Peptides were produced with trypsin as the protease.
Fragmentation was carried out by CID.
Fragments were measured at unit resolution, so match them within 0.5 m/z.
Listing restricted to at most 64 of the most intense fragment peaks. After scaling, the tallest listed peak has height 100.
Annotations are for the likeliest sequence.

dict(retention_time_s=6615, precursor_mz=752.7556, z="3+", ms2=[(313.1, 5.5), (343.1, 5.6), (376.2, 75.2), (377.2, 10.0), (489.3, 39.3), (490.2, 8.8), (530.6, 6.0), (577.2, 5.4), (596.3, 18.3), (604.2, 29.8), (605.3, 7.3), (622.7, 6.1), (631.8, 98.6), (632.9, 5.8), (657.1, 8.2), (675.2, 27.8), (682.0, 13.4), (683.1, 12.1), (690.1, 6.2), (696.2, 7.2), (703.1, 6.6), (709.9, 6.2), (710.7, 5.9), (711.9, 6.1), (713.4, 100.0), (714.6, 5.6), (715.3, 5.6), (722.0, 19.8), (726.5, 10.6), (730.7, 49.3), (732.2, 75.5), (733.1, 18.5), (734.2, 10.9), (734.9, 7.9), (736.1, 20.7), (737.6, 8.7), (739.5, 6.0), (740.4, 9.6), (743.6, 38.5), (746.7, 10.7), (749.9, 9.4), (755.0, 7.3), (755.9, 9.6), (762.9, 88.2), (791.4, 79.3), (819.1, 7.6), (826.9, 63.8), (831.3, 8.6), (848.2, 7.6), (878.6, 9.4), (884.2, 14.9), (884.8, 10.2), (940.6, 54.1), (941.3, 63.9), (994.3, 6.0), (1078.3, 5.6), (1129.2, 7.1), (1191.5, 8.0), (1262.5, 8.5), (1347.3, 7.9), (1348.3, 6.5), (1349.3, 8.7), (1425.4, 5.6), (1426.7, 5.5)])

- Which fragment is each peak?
  376.2 is y1 | 489.3 is y2 | 604.2 is y3 | 675.2 is y4 | 732.2 is y5 | 831.3 is y6 | 994.3 is y7 | 878.6 is y14^2 | 1078.3 is b8 | 1191.5 is b9 | 596.3 is b9^2 | 1262.5 is b10 | 631.8 is b10^2 | 713.4 is b11^2 | 762.9 is b12^2 | 791.4 is b13^2 | 826.9 is b14^2 | 884.2 is b15^2 | 941.3 is b16^2 | 715.3 is y5-NH3 | 530.6 is b8-H2O^2 | 622.7 is b10-H2O^2 | 746.7 is p-H2O^3 | 377.2 is y1+i | 490.2 is y2+i | 605.3 is y3+i | 733.1 is y5+i

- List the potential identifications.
  [TMT6plex]-ALSDIDSFIAYVGADLK[TMT6plex]
Certainty: 0.99

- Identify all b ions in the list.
  b8, b9, b10, b11, b12, b13, b14, b15 and b16.

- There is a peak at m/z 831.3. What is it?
  Peak m/z 831.3 -> y6: the last 6 residues (VGADLK), charge 1+.

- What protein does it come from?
  Exportin-5 (Xpo5, Q924C1), residues 688 to 704.

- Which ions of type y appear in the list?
  y1, y2, y3, y4, y5, y6, y7 and y14.